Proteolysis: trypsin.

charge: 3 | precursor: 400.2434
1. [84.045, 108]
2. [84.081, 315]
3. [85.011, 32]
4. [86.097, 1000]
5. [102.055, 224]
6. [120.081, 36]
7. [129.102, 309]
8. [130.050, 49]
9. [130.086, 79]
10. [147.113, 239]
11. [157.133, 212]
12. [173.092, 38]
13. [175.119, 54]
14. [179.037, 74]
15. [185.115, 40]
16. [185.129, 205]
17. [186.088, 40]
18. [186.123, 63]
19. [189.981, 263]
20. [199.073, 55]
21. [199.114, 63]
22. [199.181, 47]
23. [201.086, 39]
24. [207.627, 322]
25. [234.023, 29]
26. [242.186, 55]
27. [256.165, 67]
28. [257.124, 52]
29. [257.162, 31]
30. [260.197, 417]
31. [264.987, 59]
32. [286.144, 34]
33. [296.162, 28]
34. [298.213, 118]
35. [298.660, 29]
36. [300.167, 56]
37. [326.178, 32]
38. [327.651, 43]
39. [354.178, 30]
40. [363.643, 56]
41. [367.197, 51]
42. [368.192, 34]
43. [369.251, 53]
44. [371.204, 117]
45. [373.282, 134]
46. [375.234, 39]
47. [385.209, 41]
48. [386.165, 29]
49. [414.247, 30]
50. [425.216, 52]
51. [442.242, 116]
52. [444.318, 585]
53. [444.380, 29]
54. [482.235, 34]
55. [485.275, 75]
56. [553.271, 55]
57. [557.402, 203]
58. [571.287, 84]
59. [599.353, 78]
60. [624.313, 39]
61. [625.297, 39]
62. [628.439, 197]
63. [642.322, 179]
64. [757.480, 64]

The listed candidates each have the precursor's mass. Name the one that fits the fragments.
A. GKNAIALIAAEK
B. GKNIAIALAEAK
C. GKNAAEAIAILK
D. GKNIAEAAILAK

Answer C: GKNAAEAIAILK.

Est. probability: 0.99
Marked peaks:
- imm E-H2O, 84.05
- imm K-NH3, 84.08
- imm L/I, 86.10
- imm E, 102.06
- y1-H2O, 129.10
- y1-NH3, 130.09
- y1, 147.11
- int. AI-CO, 157.13
- int. AE-CO, 173.09
- int. AI, 185.13
- int. NA, 186.09
- b2, 186.12
- int. AE, 201.09
- y2-H2O, 242.19
- int. AIA, 256.17
- int. NAA, 257.12
- y2, 260.20
- b6^2, 286.14
- int. IAI, 298.21
- b3, 300.17
- b4-NH3, 354.18
- int. AIAI, 369.25
- b4, 371.20
- y3, 373.28
- int. AEAI, 385.21
- int. NAAE, 386.17
- a5, 414.25
- b5-NH3, 425.22
- b5, 442.24
- y4, 444.32
- b6-H2O, 553.27
- y5, 557.40
- b6, 571.29
- b7-H2O, 624.31
- b7-NH3, 625.30
- y6, 628.44
- b7, 642.32
- y7, 757.48